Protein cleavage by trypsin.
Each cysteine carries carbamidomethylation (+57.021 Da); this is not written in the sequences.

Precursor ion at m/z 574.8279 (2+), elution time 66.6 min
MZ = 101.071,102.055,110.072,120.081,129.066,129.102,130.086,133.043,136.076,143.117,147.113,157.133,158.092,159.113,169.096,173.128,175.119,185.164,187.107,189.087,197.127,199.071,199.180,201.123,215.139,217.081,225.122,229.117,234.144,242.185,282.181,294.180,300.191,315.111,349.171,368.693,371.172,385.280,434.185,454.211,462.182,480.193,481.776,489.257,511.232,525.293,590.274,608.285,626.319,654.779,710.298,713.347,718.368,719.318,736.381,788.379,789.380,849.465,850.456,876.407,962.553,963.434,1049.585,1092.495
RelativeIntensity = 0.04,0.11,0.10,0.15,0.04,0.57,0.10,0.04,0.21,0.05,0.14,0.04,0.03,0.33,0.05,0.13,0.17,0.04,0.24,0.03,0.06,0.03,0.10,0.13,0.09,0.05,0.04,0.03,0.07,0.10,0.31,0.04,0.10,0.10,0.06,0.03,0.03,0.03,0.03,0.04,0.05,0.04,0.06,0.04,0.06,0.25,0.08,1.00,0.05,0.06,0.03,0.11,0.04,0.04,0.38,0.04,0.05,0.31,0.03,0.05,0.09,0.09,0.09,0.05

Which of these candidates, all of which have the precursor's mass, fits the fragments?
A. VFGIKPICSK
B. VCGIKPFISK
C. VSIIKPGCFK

VSIIKPGCFK (C). Matching the b and y ions to the spectrum gives 4 for A, 4 for B and 14 for C.

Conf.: very high, 99%
Peak labels: 147.113 (y1); 294.180 (y2); 454.211 (y3); 511.232 (y4); 608.285 (y5); 736.381 (y6); 368.693 (y6(2+)); 849.465 (y7); 962.553 (y8); 481.776 (y8(2+)); 1049.585 (y9); 525.293 (y9(2+)); 187.107 (b2); 300.191 (b3); 129.102 (y1-H2O); 130.086 (y1-NH3); 169.096 (b2-H2O); 282.181 (b3-H2O); 159.113 (a2); 173.128 (int(SI-CO)); 201.123 (int(SI)); 242.185 (int(IK)); 315.111 (int(PGC)); 462.182 (int(PGCF)); 120.081 (immonium F); 133.043 (immonium C(cam))
Probably co-isolated: VSVESEESYSHWQR/3 at m/z 574.93, with 175.119 (y1); 489.257 (y3); 626.319 (y4); 713.347 (y5); 876.407 (y6)